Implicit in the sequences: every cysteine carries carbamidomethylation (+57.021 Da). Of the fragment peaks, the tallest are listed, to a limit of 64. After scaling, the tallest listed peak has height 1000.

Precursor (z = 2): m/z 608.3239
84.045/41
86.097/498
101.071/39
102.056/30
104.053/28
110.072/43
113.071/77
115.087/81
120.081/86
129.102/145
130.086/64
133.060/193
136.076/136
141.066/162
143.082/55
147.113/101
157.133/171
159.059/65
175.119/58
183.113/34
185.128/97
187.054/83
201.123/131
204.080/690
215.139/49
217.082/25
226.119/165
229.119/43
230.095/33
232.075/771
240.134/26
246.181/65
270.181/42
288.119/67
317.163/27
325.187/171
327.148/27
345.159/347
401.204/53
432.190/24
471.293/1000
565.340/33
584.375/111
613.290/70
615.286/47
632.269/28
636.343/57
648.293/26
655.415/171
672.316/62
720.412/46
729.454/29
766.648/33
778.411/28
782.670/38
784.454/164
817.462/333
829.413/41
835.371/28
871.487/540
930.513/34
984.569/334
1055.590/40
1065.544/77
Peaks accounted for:
ion	m/z
immonium E-H2O	84.045
immonium L/I	86.097
immonium Q	101.071
immonium E	102.056
y(1)-H2O	129.102
y(1)-NH3	130.086
y(1)	147.113
internal-AL-CO	157.133
internal-LS-H2O	183.113
internal-AL	185.128
internal-LS	201.123
a(2)	204.080
internal-SE	217.082
internal-PQ	226.119
b(2)	232.075
y(2)	246.181
internal-SEA	288.119
a(3)	317.163
internal-PQV	325.187
b(3)-H2O	327.148
b(3)	345.159
internal-ALSE	401.204
b(4)	432.190
y(4)	471.293
y(5)	584.375
b(6)	632.269
y(6)	655.415
y(7)	784.454
y(8)	871.487
y(9)	984.569
ID: CALSEALPQVK
Assignment confidence: 0.99
Mods: only the fixed ones | Calculated mass: 1214.6329 Da | Precursor mass error: +0.3 ppm | Share of listed intensity explained: 73% | Cleavages seen: 8 of 10 | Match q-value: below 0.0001

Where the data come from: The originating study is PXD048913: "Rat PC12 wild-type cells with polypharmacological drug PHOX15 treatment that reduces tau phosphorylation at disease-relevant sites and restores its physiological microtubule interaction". The material is from Rattus norvegicus. The protease used was trypsin. MS instrument: Q Exactive.